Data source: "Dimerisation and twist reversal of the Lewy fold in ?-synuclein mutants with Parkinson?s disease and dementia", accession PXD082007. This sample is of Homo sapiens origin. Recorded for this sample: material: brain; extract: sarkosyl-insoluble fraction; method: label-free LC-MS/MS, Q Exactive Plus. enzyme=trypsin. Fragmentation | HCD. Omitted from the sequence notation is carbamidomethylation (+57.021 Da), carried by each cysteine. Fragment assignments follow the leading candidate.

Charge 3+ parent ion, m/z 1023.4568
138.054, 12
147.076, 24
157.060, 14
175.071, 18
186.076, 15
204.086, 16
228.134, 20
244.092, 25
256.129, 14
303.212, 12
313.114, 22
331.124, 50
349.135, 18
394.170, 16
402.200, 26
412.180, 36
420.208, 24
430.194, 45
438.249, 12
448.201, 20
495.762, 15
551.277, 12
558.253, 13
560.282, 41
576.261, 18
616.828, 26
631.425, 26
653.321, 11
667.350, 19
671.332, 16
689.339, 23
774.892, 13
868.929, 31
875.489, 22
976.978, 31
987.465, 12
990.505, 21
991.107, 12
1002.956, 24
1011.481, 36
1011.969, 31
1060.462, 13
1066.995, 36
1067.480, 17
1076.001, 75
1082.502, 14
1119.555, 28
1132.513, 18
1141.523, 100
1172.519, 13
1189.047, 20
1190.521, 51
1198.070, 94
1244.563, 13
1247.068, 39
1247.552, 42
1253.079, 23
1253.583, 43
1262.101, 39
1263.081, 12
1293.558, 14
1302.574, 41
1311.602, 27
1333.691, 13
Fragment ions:
ion	m/z
y(2)	303.21
y(5)	631.43
y(7)	875.49
y(7)^2	438.25
y(8)	990.51
y(8)^2	495.76
y(9)	1119.56
y(9)^2	560.28
y(10)^2	616.83
y(11)	1333.69
y(11)^2	667.35
y(13)^2	774.89
y(15)^2	868.93
y(17)^2	976.98
y(18)^2	1060.46
y(20)^2	1190.52
y(21)^2	1247.07
b(2)	175.07
b(4)	349.14
b(5)	448.20
b(6)	576.26
b(7)	689.34
y(9)-18^2	551.28
y(18)-98^2	1011.48
y(19)-98^2	1076.00
y(20)-98^2	1141.52
y(21)-98^2	1198.07
y(22)-98^2	1262.10
y(22)-17^2	1302.57
b(2)-18	157.06
b(3)-18	244.09
b(4)-18	331.12
b(5)-18	430.19
b(6)-18	558.25
b(7)-18	671.33
a(2)	147.08
a(5)	420.21
VQ internal	228.13
Sequence: SSSSVQLMES(ph)SESTNTTIEDEDTKVRK, 0.80; else SSSSVQLMESS(ph)ESTNTTIEDEDTKVRK, 0.15
Precursor neutral mass: 3067.349 Da